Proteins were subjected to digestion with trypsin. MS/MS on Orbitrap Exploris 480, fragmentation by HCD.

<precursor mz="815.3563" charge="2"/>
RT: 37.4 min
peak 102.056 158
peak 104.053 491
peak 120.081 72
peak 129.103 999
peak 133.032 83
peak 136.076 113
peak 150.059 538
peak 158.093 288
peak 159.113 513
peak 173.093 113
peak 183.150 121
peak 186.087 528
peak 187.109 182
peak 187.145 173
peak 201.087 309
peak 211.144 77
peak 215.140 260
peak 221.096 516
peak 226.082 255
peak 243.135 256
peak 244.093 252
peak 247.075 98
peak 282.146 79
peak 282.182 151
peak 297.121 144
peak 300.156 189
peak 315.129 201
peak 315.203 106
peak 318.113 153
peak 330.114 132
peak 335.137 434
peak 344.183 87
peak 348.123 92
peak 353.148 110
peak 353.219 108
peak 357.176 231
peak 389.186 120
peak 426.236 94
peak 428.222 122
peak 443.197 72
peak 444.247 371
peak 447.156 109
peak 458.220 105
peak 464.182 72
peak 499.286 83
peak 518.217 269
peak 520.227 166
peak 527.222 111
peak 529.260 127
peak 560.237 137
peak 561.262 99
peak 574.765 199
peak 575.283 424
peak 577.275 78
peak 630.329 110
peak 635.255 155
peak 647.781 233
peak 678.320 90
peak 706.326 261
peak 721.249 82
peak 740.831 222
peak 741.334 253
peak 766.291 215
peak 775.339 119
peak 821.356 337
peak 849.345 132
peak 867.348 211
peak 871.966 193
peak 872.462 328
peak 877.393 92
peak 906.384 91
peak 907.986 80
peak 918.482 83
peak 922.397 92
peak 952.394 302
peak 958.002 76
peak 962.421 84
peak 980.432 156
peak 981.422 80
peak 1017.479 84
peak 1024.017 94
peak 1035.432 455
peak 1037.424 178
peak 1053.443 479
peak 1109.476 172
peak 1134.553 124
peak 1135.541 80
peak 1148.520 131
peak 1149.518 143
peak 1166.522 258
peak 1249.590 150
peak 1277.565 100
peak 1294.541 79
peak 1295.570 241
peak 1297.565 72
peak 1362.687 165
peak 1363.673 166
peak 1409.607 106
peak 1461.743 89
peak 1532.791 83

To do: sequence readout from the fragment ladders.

The precursor's neutral mass is 1628.698 Da, given m/z 815.3563 and charge 2+.

The y ladder begins at 19.018 (water plus a proton) and is read from the C-terminus:
y1 150.059: +131.041 = M
y2 221.096: +71.037 = A
y3 335.137: +114.041 = N
y4 464.182: +129.045 = E
y5 577.275: +113.093 = L/I
y6 678.320: +101.045 = T
Gap between the last y ion and the whole peptide (MH+): 951.39 = an unresolved gap

b ladder, starting at 1.007 for a proton, read from the N-terminus:
b2 187.109: +186.102 = possibly S + V
b3 315.203: +128.094 = K
b4 444.247: +129.044 = E
b5 575.283: +131.036 = M
b6 706.326: +131.043 = M
b7 821.356: +115.030 = D
b8 952.394: +131.038 = M
b9 1053.443: +101.049 = T
b10 1166.522: +113.079 = L/I
b11 1295.570: +129.048 = E
b12 1409.607: +114.037 = N
From the final b ion to the full peptide (MH+, water subtracted): 202.09 = possibly A + M, or C + V, or T + T

The steps fix [186.102 Da]KEMMDMTLENAM, where a mass stands for residues that they leave open. L stands for leucine or isoleucine, which have the same mass.

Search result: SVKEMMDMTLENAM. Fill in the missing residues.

186.102 Da is SV, whose residues add up to 186.100.
The whole peptide comes to 1628.692 Da, against 1628.698 measured.

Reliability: firm, 99%
Peak labels:
- 150.06: y1+
- 221.10: y2+
- 335.14: y3+
- 464.18: y4+
- 577.28: y5+
- 678.32: y6+
- 187.11: b2+
- 315.20: b3+
- 444.25: b4+
- 575.28: b5+
- 706.33: b6+
- 821.36: b7+
- 952.39: b8+
- 1053.44: b9+
- 527.22: b9++
- 1166.52: b10+
- 1295.57: b11+
- 1409.61: b12+
- 740.83: b13++
- 318.11: y3-NH3+
- 447.16: y4-NH3+
- 560.24: y5-NH3+
- 906.38: y8-H2O+
- 1037.42: y9-H2O+
- 426.24: b4-H2O+
- 1035.43: b9-H2O+
- 518.22: b9-H2O++
- 1148.52: b10-H2O+
- 1149.52: b10-NH3+
- 574.77: b10-H2O++
- 1277.57: b11-H2O+
- 159.11: a2+
- 158.09: NA-CO internal
- 186.09: NA internal
- 187.15: TL-CO internal
- 215.14: TL internal
- 226.08: EN-H2O internal
- 243.14: LE internal
- 244.09: EN internal
- 247.08: MD internal
- 297.12: ENA-H2O internal
- 315.13: ENA internal
- 330.11: DMT-H2O internal
- 344.18: TLE internal
- 348.12: DMT internal
- 357.18: LEN internal
- 389.19: KEM internal
- 520.23: KEMM internal
- 102.06: E immonium
- 104.05: M immonium
- 741.33: b13++ isotope